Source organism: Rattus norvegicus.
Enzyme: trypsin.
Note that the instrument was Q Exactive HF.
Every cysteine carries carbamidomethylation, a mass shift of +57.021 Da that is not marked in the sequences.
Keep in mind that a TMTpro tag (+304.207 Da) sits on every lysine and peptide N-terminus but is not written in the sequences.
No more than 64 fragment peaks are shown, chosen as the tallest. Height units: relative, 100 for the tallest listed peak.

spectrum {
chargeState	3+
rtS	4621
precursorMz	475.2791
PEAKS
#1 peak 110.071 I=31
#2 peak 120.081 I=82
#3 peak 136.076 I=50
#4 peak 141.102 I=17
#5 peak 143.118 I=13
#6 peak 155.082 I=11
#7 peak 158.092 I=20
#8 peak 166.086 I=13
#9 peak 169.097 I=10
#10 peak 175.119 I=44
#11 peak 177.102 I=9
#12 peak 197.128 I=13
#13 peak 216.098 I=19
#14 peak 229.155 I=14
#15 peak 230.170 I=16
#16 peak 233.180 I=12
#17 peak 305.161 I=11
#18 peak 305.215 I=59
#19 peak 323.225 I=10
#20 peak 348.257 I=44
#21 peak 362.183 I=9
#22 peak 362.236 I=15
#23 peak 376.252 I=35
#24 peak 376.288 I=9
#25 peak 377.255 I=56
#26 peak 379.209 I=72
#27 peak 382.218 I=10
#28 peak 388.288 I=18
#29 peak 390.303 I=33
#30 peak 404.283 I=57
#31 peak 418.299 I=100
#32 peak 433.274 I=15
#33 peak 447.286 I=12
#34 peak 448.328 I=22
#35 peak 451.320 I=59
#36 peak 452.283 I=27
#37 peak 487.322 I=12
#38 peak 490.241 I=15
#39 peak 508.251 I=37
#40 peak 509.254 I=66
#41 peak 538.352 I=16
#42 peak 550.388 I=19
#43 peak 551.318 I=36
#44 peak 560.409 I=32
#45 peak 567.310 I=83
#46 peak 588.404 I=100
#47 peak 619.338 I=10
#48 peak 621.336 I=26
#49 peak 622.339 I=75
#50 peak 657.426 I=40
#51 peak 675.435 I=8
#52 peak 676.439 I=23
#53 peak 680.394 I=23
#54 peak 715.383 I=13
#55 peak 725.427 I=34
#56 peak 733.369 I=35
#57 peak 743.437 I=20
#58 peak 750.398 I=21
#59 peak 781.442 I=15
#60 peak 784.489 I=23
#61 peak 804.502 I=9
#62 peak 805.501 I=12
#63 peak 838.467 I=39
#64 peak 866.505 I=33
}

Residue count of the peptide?
Peptide length = 10 residues.

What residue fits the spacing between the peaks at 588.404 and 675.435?
Between the peaks lies a gap of 87.031, matching serine (S), for which the residue mass is 87.032.

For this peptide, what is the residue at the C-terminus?
R, that is, arginine.

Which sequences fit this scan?
IGLSQLEGFR 99%

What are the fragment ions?
175.119: y(1)
379.209: y(3)
508.251: y(4)
621.336: y(5)
418.299: b(1)
588.404: b(3)
675.435: b(4)
158.092: y(1)-NH3
305.161: y(2)-NH3
362.183: y(3)-NH3
490.241: y(4)-H2O
657.426: b(4)-H2O
390.303: a(1)
560.409: a(3)
120.081: Imm-F
305.215: tag ion

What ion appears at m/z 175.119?
It is y(1) at m/z 175.119: the last residue (R), charge 1+.